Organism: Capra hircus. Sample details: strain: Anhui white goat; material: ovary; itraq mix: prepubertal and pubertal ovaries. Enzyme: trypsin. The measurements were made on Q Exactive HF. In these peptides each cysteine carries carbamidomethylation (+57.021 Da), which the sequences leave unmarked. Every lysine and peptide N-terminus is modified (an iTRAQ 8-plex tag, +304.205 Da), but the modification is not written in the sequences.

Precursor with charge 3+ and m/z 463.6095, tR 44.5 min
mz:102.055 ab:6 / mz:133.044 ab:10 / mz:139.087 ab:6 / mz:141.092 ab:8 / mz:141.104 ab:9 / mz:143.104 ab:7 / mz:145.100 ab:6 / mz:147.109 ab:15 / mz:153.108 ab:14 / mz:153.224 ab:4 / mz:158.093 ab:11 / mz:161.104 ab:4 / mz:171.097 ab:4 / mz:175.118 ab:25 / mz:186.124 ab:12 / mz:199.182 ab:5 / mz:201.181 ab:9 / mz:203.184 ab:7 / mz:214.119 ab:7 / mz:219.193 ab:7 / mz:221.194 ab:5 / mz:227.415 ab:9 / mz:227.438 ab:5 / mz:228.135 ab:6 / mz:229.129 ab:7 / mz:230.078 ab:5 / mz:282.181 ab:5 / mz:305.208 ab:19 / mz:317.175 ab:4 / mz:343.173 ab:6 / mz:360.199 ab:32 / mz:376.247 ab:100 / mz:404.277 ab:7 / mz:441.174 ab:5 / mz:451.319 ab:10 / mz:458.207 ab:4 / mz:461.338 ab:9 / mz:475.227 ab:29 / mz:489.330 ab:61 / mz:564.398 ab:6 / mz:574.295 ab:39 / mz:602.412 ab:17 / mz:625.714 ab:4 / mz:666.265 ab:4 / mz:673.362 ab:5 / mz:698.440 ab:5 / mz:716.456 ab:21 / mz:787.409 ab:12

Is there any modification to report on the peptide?
No reportable modification.

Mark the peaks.
175.118 y1 +R | 360.199 y3 +NA | 475.227 y4 +D | 574.295 y5 +V | 673.362 y6 +V | 787.409 y7 +N | 376.247 b1 +A | 489.330 b2 +L | 602.412 b3 +L | 716.456 b4 +N | 158.093 y1-17 | 229.129 y2-17 | 343.173 y3-17 | 458.207 y4-17 | 698.440 b4-18 | 461.338 a2 | 186.124 internal NV-28 | 214.119 internal NV | 228.135 internal LN | 230.078 internal DN

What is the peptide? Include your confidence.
{"ALLNVVDNAR": "secure"}

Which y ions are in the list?
y1, y3, y4, y5, y6 and y7.